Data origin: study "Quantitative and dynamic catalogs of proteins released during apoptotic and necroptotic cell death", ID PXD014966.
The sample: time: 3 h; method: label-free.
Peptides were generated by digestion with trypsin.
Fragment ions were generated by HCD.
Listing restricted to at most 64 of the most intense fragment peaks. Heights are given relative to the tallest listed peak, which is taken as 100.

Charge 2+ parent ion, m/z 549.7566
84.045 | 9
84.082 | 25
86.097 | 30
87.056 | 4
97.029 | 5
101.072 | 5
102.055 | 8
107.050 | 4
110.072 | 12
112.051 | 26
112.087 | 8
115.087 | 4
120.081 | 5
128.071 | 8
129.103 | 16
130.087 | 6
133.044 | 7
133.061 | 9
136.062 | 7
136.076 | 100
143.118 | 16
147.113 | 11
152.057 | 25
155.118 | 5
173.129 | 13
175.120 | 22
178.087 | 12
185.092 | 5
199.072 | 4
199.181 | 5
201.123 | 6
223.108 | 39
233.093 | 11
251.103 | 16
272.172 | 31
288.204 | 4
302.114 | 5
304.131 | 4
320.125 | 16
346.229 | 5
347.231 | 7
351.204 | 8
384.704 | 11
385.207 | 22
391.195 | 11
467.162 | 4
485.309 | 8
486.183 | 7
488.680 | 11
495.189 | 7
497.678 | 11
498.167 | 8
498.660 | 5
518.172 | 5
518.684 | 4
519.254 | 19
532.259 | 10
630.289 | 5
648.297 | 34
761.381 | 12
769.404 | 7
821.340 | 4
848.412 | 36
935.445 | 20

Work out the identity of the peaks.
175.12 (y1), 391.20 (y3), 519.25 (y4), 648.30 (y5), 761.38 (y6), 848.41 (y7), 935.45 (y8), 251.10 (b2), 630.29 (y5-H2O), 233.09 (b2-H2O), 320.13 (b3-H2O), 223.11 (a2), 173.13 (internal-SL-CO), 201.12 (internal-SL), 84.05 (Imm-E-H2O), 86.10 (Imm-L/I), 101.07 (Imm-Q), 102.06 (Imm-E), 112.09 (Imm-R-NH3), 136.08 (Imm-Y)

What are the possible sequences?
1) YSSLEQSER: 99%